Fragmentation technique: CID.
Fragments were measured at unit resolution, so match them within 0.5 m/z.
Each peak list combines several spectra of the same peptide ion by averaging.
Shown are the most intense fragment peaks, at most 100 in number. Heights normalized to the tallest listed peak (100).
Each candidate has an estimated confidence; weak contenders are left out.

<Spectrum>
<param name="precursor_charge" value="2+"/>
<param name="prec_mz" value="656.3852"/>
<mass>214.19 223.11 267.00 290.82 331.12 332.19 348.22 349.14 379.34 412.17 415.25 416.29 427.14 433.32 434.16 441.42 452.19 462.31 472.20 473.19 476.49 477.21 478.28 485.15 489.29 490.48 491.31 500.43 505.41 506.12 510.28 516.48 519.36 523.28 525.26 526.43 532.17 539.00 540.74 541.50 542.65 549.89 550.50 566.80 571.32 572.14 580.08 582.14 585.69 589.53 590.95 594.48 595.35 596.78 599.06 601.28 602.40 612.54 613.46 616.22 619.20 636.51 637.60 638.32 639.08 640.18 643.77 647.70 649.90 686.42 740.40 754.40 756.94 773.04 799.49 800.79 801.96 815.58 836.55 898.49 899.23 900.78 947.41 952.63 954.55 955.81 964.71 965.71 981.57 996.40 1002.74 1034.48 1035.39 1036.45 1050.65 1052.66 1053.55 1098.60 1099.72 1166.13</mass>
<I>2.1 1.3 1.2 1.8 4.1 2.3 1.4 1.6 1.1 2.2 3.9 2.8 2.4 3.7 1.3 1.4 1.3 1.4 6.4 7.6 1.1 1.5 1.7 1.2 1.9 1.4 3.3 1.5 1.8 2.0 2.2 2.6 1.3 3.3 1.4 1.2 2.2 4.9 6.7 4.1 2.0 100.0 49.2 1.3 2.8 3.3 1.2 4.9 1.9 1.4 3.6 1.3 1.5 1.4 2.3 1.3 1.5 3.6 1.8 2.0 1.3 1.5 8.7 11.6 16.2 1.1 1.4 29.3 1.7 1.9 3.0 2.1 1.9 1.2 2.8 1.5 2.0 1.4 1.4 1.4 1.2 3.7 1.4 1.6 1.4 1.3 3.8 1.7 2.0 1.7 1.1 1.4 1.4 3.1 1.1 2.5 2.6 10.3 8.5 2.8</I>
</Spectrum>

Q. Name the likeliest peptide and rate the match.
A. VNPTTLQNLALK [99%]

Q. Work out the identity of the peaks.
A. 549.89 y10^2+ | 1098.60 y10 | 1099.72 y10 M+1 | 331.12 y3 | 799.49 y7 | 1052.66 b10 | 412.17 b4 | 214.19 b2 | 754.40 b7

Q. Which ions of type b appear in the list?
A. b2, b4, b7 and b10.